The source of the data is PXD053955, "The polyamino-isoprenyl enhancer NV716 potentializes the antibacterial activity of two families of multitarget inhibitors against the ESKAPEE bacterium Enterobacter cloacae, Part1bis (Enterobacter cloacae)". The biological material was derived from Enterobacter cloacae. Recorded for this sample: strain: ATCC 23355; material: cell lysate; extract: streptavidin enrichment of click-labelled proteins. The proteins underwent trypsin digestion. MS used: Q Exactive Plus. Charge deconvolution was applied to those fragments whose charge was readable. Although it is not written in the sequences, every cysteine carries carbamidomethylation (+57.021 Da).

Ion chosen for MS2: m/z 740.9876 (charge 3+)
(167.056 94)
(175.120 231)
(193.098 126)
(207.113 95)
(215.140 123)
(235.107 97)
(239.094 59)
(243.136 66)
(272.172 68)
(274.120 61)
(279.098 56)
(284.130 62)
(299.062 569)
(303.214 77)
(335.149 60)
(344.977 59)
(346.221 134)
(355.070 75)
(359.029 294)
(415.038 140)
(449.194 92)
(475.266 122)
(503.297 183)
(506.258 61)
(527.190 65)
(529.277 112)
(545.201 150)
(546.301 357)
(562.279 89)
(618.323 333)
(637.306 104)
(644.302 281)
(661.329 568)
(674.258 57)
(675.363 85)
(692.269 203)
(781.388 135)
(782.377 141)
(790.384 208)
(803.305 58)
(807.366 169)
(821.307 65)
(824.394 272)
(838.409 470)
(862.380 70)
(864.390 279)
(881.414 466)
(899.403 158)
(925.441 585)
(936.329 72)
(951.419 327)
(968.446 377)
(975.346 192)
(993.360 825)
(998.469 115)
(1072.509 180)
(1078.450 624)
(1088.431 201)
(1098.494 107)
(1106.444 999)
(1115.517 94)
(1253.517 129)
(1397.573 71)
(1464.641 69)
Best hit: EDYHFEDGLFSGYDAEK[Carbamyl]R
ID confidence: 90%
Modified residues: carbamylation on K17
Formula: C98H133N25O35
Calculated monoisotopic mass: 2219.9396 Da
Precursor mass error: +0.6 ppm
Intensity explained: 60%
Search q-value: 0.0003
Order not shown by the fragments: E1-H4, D7-G8
Assigned peaks:
175.120 y1+
207.113 internal FS-CO
235.107 internal FS
279.098 internal DY
346.221 y2+
475.266 y3+
527.190 b4-H2O+
529.277 y4-NH3+
545.201 b4+
546.301 y4+
644.302 y5-NH3+
661.329 y5+
674.258 b5-H2O+
692.269 b5+
803.305 b6-H2O+
807.366 y6-NH3+
821.307 b6+
824.394 y6+
864.390 y7-NH3+
881.414 y7+
951.419 y8-NH3+
968.446 y8+
975.346 b8-H2O+
993.360 b8+
1078.450 a9+
1088.431 b9-H2O+
1098.494 y9-NH3+
1106.444 b9+
1115.517 y9+
1253.517 b10+
1397.573 b12+